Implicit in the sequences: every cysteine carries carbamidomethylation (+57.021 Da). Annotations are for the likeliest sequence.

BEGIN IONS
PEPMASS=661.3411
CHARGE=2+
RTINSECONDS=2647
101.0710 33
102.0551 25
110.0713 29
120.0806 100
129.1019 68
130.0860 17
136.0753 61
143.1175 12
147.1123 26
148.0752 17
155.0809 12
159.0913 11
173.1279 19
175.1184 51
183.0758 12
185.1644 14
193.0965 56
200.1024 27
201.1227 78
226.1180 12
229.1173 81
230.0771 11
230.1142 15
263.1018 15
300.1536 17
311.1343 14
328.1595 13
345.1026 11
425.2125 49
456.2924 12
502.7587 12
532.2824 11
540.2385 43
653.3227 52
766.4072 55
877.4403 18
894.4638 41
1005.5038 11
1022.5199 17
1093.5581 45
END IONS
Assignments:
| m/z | ion |
|---|---|
| 101.07 | immonium Q |
| 102.06 | immonium E |
| 136.08 | immonium Y |
| 175.12 | y1 |
| 200.10 | internal AQ |
| 201.12 | a2 |
| 229.12 | b2 |
| 300.15 | b3 |
| 328.16 | internal AQQ |
| 425.21 | y3 |
| 502.76 | y8-H2O 2+ |
| 540.24 | y4 |
| 653.32 | y5 |
| 766.41 | y6 |
| 877.44 | y7-NH3 |
| 894.46 | y7 |
| 1005.50 | y8-NH3 |
| 1022.52 | y8 |
| 1093.56 | y9 |
Best match: VEAQQLIDSYR [almost certain, 99%]
Mods: none; Formula: C57H92N16O20; Precursor error: +0.2 ppm; Bonds covered: 8 of 10; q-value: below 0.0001; Protein: V-type proton ATPase subunit G (PHATR_44050, B5Y573); Species: Phaeodactylum tricornutum; Order not fixed by the main ion series: V1-E2, S9-Y10

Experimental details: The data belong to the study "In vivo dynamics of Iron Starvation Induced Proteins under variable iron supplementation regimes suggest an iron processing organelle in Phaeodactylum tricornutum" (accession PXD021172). The sample is from Phaeodactylum tricornutum. Conditions of this sample: material: cells. The digesting enzyme was trypsin. The mass spectrometer was Q Exactive Plus.